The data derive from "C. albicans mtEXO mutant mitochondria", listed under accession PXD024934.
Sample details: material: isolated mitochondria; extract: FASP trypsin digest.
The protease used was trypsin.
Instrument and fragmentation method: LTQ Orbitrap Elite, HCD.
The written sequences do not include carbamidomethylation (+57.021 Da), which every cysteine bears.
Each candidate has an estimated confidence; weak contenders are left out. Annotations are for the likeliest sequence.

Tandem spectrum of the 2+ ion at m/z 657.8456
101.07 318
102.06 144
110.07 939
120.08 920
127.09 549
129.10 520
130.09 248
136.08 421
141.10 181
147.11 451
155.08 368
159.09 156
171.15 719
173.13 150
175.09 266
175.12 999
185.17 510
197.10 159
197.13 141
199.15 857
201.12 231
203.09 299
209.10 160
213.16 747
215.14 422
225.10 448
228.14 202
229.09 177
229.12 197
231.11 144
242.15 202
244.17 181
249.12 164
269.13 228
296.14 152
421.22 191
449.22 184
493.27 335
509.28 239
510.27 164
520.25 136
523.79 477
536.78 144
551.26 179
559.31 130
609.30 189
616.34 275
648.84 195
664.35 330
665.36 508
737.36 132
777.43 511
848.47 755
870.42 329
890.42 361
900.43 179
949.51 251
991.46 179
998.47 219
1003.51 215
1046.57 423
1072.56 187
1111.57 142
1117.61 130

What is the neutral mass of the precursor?
Take the m/z, subtract 1.00728, multiply what remains by 2, and you get 1313.677 Da.

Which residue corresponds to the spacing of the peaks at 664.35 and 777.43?
Delta = 113.08; match: leucine or isoleucine (L/I) (residue mass 113.08).

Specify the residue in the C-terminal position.
R = arginine.

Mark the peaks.
| m/z | ion |
|---|---|
| 175.12 | y1+ +R |
| 551.26 | y4+ +NFD |
| 664.35 | y5+ +L |
| 777.43 | y6+ +L |
| 848.47 | y7+ +A |
| 493.27 | y8++ +H |
| 1072.56 | y9+ +S |
| 536.78 | y9++ |
| 449.22 | b4-H2O+ |
| 520.25 | b5-H2O+ |
| 102.06 | a1+ |
| 215.14 | a2+ |
| 648.84 | parent-H2O++ |
| 296.14 | int. SHA |
| 110.07 | imm. H |
| 120.08 | imm. F |

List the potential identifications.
{"ELSHALLNFDR": "almost certain, 99%"}
Likely interfering peptide: VVAPGNLGVGFSAK (2+), giving y1+ 147.11, b2+ 199.15, y5+ 509.28, y7+ 665.36, y10+ 949.51, y11+ 1046.57, y12+ 1117.61